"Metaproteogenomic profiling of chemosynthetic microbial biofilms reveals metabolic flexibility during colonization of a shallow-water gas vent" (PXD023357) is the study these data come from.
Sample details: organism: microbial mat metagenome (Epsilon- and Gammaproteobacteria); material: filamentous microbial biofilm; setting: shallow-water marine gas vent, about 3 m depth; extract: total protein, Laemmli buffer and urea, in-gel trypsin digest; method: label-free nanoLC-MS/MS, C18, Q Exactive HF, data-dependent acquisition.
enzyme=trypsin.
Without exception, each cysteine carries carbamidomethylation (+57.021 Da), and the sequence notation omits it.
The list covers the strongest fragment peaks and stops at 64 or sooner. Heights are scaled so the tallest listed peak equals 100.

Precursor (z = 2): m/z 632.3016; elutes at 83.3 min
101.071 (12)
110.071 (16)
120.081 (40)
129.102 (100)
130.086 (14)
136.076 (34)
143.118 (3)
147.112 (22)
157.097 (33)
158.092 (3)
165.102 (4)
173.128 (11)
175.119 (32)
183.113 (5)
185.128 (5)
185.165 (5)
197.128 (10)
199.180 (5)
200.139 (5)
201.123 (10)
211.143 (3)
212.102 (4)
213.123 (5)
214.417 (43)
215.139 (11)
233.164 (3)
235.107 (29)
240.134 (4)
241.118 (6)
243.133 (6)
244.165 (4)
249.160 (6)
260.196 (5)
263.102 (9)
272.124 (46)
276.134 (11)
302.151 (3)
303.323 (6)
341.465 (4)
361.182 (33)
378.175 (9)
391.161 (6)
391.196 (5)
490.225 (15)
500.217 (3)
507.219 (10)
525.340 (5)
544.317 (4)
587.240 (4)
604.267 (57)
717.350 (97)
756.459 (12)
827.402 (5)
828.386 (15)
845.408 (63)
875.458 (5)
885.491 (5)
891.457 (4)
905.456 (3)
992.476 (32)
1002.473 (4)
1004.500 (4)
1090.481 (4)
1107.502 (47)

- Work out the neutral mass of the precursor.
  With 1.00728 as the proton mass, (m/z − 1.00728) × 2 = 1262.589 Da.

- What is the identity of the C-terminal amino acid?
  Arginine, R.

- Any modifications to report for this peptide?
  No, none.

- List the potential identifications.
  GVDFQLNEGER (very high)

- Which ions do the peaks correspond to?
  175.119 (y1) | 361.182 (y3) | 490.225 (y4) | 604.267 (y5) | 717.350 (y6) | 845.408 (y7) | 992.476 (y8) | 1107.502 (y9) | 157.097 (b2) | 272.124 (b3) | 158.092 (y1-NH3) | 587.240 (y5-NH3) | 827.402 (y7-H2O) | 828.386 (y7-NH3) | 1090.481 (y9-NH3) | 129.102 (a2) | 235.107 (int(DF-CO)) | 263.102 (int(DF)) | 276.134 (int(FQ)) | 391.161 (int(DFQ)) | 101.071 (imm. Q) | 120.081 (imm. F)

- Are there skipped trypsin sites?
  No missed cleavages.